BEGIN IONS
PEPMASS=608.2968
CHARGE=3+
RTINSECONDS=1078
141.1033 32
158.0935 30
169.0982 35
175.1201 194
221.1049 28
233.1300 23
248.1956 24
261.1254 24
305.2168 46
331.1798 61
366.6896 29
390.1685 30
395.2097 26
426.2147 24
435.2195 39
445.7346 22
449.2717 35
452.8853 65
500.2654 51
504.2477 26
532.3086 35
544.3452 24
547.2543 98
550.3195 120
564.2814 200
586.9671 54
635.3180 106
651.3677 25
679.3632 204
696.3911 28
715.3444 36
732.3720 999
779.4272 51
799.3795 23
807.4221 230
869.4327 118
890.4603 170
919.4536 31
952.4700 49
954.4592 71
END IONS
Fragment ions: 141.1033 -> int. PA-CO, 158.0935 -> y1-NH3, 169.0982 -> int. PA, 175.1201 -> y1, 233.1300 -> int. PY-CO, 261.1254 -> int. PY, 305.2168 -> cleaved tag, 366.6896 -> y6 2+, 390.1685 -> int. PYE, 426.2147 -> y7-H2O 2+, 435.2195 -> y7 2+, 449.2717 -> b2, 532.3086 -> b3-H2O, 547.2543 -> y4-NH3, 550.3195 -> b3, 564.2814 -> y4, 586.9671 -> precursor-CH4SO 3+, 635.3180 -> y5, 651.3677 -> a4, 679.3632 -> b4, 715.3444 -> y6-NH3, 732.3720 -> y6, 779.4272 -> a5, 807.4221 -> b5, 869.4327 -> y7, 890.4603 -> b6-CH4SO, 952.4700 -> y8-CH4SO, 954.4592 -> b6
Shortlist:
  [+304.2071]-SGTEQM[+15.9949]HPAPYER (prob. 0.99)
Modified residues: a TMTpro tag on the N-terminus and oxidation on M6; Molecular formula: C71[13C]7H120N20[15N]2O26S; Calculated mass: 1821.8640 Da; Error: +2.5 ppm; Backbone bonds with an ion: 9 of 12; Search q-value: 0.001; Taxon: Mus musculus; Observed mass: 1821.869 Da; Stretches of unproven order: S1-G2, P10-E12

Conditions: The sample was obtained from Mus musculus. Sample conditions: run type: fraction series; material: hippocampus; fraction: 20. Proteins were digested with trypsin. Fragment spectra were generated by HCD and measured on Orbitrap Exploris 480.